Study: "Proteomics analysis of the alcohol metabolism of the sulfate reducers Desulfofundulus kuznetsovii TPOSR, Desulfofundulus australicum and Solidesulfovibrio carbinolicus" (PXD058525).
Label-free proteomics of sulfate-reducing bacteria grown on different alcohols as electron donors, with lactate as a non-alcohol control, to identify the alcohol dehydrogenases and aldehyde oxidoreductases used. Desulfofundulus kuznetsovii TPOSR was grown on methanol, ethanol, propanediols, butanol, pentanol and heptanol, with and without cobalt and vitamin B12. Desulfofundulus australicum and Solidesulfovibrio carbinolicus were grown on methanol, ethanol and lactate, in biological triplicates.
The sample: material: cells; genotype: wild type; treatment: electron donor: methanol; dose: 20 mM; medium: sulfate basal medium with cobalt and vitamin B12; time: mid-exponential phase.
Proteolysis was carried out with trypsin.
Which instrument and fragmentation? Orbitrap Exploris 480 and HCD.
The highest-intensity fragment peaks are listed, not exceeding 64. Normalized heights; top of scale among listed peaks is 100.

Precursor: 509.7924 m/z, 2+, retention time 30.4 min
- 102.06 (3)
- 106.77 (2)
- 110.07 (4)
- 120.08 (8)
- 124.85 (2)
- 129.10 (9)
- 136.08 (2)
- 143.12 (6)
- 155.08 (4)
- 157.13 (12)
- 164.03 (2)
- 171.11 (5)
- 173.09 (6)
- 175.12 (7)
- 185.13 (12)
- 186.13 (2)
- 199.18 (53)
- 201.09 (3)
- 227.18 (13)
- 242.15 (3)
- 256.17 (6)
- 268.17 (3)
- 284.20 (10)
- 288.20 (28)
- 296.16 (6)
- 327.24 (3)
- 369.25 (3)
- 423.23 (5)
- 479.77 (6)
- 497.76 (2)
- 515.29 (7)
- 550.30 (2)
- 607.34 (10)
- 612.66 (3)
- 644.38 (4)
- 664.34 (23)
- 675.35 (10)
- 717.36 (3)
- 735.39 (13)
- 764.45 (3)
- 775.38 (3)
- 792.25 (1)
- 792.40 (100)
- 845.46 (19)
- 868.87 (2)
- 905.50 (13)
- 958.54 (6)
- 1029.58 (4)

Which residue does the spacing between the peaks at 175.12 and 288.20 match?
A difference of 113.08 is observed; it matches leucine or isoleucine (L/I), residue mass 113.08.

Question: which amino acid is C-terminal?
Residue: arginine (R).

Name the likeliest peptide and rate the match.
LLGAGGFDIR
Confidence: confident

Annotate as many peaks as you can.
imm(F) (120.08); LG-CO internal (143.12); LG internal (171.11); y1 (175.12); a2 (199.18); b2 (227.18); LGA internal (242.15); b3 (284.20); y2 (288.20); y4 (550.30); y6 (664.34); y7 (735.39); y8-NH3 (775.38); y8 (792.40); y9 (905.50)
Looks chimeric with: EAIALALGLDEAGRK (3+, m/z 509.63): b2 (201.09); y6 (675.35); y8 (845.46); y9 (958.54); y10 (1029.58)